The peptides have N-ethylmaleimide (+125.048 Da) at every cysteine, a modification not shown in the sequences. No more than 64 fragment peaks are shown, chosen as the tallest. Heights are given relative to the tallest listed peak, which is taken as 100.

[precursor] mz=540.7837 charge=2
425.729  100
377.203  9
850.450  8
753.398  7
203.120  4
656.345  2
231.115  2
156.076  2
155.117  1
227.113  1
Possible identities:
- VMPPGGGGVPGR (prob. 90%)
Formula: C46H77N15O13S
Calculated monoisotopic mass: 1079.5546 Da
Cleavages seen: 3 of 11
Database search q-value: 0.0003
Order not fixed by the main ion series: V1-M2, G5-R12
Labelled peaks:
* 425.729 = y10(2+)
* 377.203 = y9(2+)
* 850.450 = y10
* 753.398 = y9
* 203.120 = a2
* 656.345 = y8
* 231.115 = b2

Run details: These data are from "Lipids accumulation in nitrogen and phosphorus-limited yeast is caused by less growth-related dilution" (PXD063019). Species in the dataset: Yarrowia lipolytica and Rhodotorula toruloides. Experimental condition: strain: IFO0880; material: cells; method: label-free data-dependent acquisition, Orbitrap Fusion Lumos. The sample was digested using trypsin. Fragmentation = HCD.